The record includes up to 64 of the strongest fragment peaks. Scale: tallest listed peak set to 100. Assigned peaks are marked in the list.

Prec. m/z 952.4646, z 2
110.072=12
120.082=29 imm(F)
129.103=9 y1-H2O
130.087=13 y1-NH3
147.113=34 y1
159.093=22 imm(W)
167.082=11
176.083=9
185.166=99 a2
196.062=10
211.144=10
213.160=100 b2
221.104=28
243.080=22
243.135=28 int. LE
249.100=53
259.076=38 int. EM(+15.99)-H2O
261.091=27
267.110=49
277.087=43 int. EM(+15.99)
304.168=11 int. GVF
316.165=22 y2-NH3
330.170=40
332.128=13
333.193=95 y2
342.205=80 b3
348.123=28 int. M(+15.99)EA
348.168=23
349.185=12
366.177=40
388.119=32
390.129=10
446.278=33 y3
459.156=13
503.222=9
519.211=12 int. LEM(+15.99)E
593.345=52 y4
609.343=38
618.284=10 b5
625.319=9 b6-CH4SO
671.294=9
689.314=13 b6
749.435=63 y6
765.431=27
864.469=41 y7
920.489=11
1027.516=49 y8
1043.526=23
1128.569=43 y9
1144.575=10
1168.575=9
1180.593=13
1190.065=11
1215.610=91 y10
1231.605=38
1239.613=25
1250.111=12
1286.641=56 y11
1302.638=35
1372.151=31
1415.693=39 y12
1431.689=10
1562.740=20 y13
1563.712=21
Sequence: VLEM(+15.99)EASTYDGVFIWK 99%
Mass error: +3.8 ppm; Explained intensity: 61%; Backbone bonds with an ion: 13 of 15; Protein match: TNF receptor-associated factor 2 (TRAF2, Q12933); Location: 342-357; Organism: Homo sapiens; Measured neutral mass: 1902.915 Da

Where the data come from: Sample species: Homo sapiens. Digested with trypsin. The experiment used HCD for fragmentation.